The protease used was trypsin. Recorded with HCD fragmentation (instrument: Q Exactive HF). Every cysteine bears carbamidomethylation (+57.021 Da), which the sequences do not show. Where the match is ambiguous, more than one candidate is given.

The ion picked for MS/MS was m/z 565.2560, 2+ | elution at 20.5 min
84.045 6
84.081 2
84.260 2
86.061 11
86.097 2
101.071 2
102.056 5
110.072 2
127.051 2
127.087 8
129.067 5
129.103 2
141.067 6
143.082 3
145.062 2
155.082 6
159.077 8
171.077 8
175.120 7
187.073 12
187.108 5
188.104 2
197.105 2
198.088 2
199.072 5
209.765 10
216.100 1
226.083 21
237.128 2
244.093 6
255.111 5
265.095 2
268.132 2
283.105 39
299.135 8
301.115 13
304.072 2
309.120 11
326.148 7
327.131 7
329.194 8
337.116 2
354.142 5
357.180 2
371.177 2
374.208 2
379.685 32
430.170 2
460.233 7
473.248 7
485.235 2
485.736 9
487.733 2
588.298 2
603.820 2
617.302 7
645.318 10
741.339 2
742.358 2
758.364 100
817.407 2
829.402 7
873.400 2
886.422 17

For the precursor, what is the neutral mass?
Using (m/z − 1.00728) × 2, the mass is 1128.497 Da.

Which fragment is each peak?
84.045 is Imm-E-H2O, 101.071 is Imm-Q, 102.056 is a1+, 127.087 is GP-CO internal, 129.067 is GA internal, 143.082 is P[+15.9949]G-CO internal, 155.082 is GP internal, 171.077 is P[+15.9949]G internal, 175.120 is y1+, 216.100 is a2+, 226.083 is b2-H2O+, 244.093 is b2+, 283.105 is b3-H2O+, 299.135 is P[+15.9949]GQ internal, 301.115 is b3+, 329.194 is y3+, 354.142 is b4-H2O+, 379.685 is y7++, 460.233 is y4+, 588.298 is y5+, 645.318 is y6+, 741.339 is y7-NH3+, 758.364 is y7+, 829.402 is y8+, 886.422 is y9+

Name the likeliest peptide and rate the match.
ENGAP[+15.9949]GQMGPR
Probability: 0.99

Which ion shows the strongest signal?
m/z 758.364 is due to y7+, that is, the last 7 residues (PGQMGPR), charge 1+.